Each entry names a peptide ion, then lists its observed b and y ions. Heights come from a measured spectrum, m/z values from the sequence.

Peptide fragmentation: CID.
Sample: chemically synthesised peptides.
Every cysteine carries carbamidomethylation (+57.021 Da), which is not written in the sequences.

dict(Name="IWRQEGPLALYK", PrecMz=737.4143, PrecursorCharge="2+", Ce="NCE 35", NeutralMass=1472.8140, mz=[300.1707, 310.1761, 352.7207, 381.2314, 385.7008, 423.2602, 434.2272, 445.7527, 456.2718, 490.7693, 494.2973, 526.2878, 582.8298, 584.3303, 587.8326, 664.3615, 680.8723, 704.4341, 713.3729, 761.4556, 770.3944, 867.4471, 890.4982, 980.5312, 1018.5568, 1051.5684, 1164.6523, 1174.6578, 1327.7157, 1360.7372], rel_int=[30, 364, 1, 2, 1, 222, 35, 2, 120, 43, 183, 263, 144, 62, 78, 76, 149, 242, 524, 360, 118, 47, 59, 289, 94, 696, 999, 60, 379, 3], assignment=["b2", "y2", "y6++", "y7++", "b6++", "y3", "b7++", "y8++", "b3", "b8++", "y4", "b9++", "b10++", "b4", "y10++", "b11++", "y11++", "y6", "b5", "y7", "b6", "b7", "y8", "b8", "y9", "b9", "b10", "y10", "b11", "y11"])

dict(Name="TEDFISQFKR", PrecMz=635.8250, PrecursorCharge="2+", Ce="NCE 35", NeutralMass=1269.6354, mz=[231.0975, 303.2139, 333.1901, 346.1245, 389.7321, 450.2823, 463.2664, 493.1929, 520.7798, 578.3409, 585.3011, 606.2770, 665.3729, 693.3090, 778.4570, 821.3676, 925.5254, 968.4360, 1040.5524, 1096.5310, 1169.5950], rel_int=[92, 47, 77, 303, 73, 142, 467, 184, 771, 264, 144, 137, 999, 22, 413, 20, 208, 32, 244, 64, 4], assignment=["b2", "y2", "y5++", "b3", "y6++", "y3", "y7++", "b4", "y8++", "y4", "y9++", "b5", "y5", "b6", "y6", "b7", "y7", "b8", "y8", "b9", "y9"])

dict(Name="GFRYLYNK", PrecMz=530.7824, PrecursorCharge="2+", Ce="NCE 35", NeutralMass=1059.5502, mz=[205.0972, 261.1557, 262.6344, 269.1552, 319.1765, 350.6869, 361.1983, 400.7081, 424.2191, 428.7374, 457.7296, 502.2716, 524.2616, 537.3031, 637.3456, 700.3665, 800.4090, 856.4676, 914.4519, 1003.5359], rel_int=[13, 188, 47, 15, 17, 16, 163, 67, 231, 106, 90, 343, 346, 30, 557, 123, 999, 28, 657, 2], assignment=["b2", "y2", "b4++", "y4++", "b5++", "y5++", "b3", "b6++", "y3", "y6++", "b7++", "y7++", "b4", "y4", "b5", "y5", "b6", "y6", "b7", "y7"])

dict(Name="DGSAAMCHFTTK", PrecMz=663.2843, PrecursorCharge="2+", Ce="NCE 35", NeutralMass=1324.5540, mz=[248.1605, 260.0877, 331.1248, 349.2082, 397.1867, 402.1619, 462.7069, 489.1838, 496.2766, 498.2255, 533.7441, 539.7077, 577.2601, 590.2315, 605.7708, 633.3355, 693.2331, 793.3661, 830.2920, 924.4066, 977.3604, 995.4437, 1066.4808, 1078.4081, 1179.4558], rel_int=[38, 38, 87, 205, 33, 124, 12, 62, 358, 145, 295, 35, 377, 66, 999, 453, 57, 611, 214, 738, 218, 563, 81, 178, 140], assignment=["y2", "b3", "b4", "y3", "y6++", "b5", "y7++", "b9++", "y4", "y8++", "y9++", "b10++", "y10++", "b11++", "y11++", "y5", "b7", "y6", "b8", "y7", "b9", "y8", "y9", "b10", "b11"])

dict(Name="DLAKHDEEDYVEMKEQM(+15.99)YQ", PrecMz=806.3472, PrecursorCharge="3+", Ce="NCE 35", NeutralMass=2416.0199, mz=[229.1183, 283.1583, 300.1554, 310.1397, 405.1931, 421.6893, 428.2504, 457.1751, 487.2095, 527.2278, 565.3093, 585.2337, 608.7595, 658.2937, 680.3362, 682.7967, 714.2763, 722.8150, 740.3102, 788.3352, 809.3788, 842.3713, 852.3827, 869.3528, 916.9040, 926.8662, 938.4214, 973.4117, 980.9333, 1053.4484, 1054.4509, 1102.4543, 1135.9827, 1151.5038, 1201.5228, 1216.5117, 1315.5801, 1364.5861, 1444.6227, 1575.6632], rel_int=[8, 7, 13, 79, 4, 3, 15, 54, 29, 88, 34, 39, 222, 360, 71, 5, 149, 285, 80, 447, 6, 132, 200, 27, 155, 23, 108, 183, 298, 56, 999, 209, 787, 27, 42, 29, 47, 36, 13, 4], assignment=["b2", "b5++", "b3", "y2", "b7++", "y6++", "b4", "y3", "y7++", "b9++", "b5", "y4", "b10++", "b11++", "b6", "y10++", "y5", "b12++", "y11++", "b13++", "b7", "y6", "b14++", "y13++", "b15++", "y14++", "b8", "y7", "b16++", "b9", "b17++", "y8", "b18++", "y18++", "y9", "b10", "b11", "y10", "b12", "b13"])

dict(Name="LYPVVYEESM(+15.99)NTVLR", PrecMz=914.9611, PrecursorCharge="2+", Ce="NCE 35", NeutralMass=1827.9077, mz=[277.1547, 288.2030, 374.2074, 387.2714, 418.7184, 473.2758, 483.2397, 488.3191, 572.3442, 602.3621, 678.8268, 728.3610, 735.4076, 749.3975, 776.8875, 836.4294, 858.4191, 864.4502, 965.4720, 993.4928, 1080.5248, 1094.5146, 1227.5602, 1257.5780, 1341.6031, 1356.6464, 1442.6508, 1455.7148, 1541.7192, 1552.7676, 1654.8033], rel_int=[6, 38, 9, 33, 1, 17, 1, 26, 70, 53, 11, 4, 58, 42, 999, 89, 14, 47, 81, 37, 20, 101, 29, 180, 14, 63, 25, 7, 41, 25, 34], assignment=["b2", "y2", "b3", "y3", "y7++", "b4", "y8++", "y4", "b5", "y5", "y11++", "y12++", "b6", "y6", "y13++", "y7", "y14++", "b7", "y8", "b8", "b9", "y9", "b10", "y10", "b11", "y11", "b12", "y12", "b13", "y13", "b14"])

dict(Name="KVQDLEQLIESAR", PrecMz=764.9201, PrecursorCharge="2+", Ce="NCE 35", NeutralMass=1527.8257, mz=[228.1707, 246.1561, 333.1881, 356.2292, 357.1951, 421.2243, 462.2307, 471.2562, 473.2536, 534.3084, 575.3148, 584.3402, 587.3091, 642.3457, 651.3384, 677.8643, 688.3988, 700.8726, 713.3828, 816.4574, 841.4414, 945.5000, 954.5255, 1058.5841, 1067.6095, 1173.6110, 1196.6521, 1283.6842, 1301.6696, 1354.7213, 1400.7380], rel_int=[34, 42, 309, 87, 93, 6, 498, 361, 24, 19, 555, 209, 20, 432, 299, 62, 553, 127, 243, 651, 136, 925, 235, 999, 310, 664, 250, 129, 601, 61, 342], assignment=["b2", "y2", "y3", "b3", "b6++", "b7++", "y4", "b4", "y8++", "b9++", "y5", "b5", "y10++", "b11++", "y11++", "b12++", "y6", "y12++", "b6", "y7", "b7", "y8", "b8", "y9", "b9", "y10", "b10", "b11", "y11", "b12", "y12"])

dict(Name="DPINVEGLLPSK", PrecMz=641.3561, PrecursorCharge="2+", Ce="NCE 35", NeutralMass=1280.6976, mz=[213.0870, 234.1448, 326.1711, 331.1976, 421.7527, 440.2140, 444.2816, 478.7742, 535.3162, 539.2824, 557.3657, 583.8426, 614.3872, 668.3250, 725.3464, 743.4298, 838.4305, 842.4982, 951.5146, 956.5411, 1048.5674, 1069.6252, 1135.5994], rel_int=[27, 67, 190, 999, 1, 174, 530, 6, 76, 459, 40, 146, 358, 195, 78, 737, 446, 381, 978, 867, 19, 88, 31], assignment=["b2", "y2", "b3", "y3", "y8++", "b4", "y4", "y9++", "y10++", "b5", "y5", "y11++", "y6", "b6", "b7", "y7", "b8", "y8", "b9", "y9", "b10", "y10", "b11"])

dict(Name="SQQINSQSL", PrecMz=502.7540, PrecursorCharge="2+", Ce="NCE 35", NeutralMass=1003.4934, mz=[216.0979, 219.1339, 344.1565, 347.1925, 434.2245, 457.2405, 548.2675, 571.2834, 658.3155, 661.3515, 786.3741, 789.4101, 873.4061, 917.4687], rel_int=[86, 229, 161, 77, 686, 970, 999, 796, 86, 99, 240, 20, 108, 1], assignment=["b2", "y2", "b3", "y3", "y4", "b4", "y5", "b5", "b6", "y6", "b7", "y7", "b8", "y8"])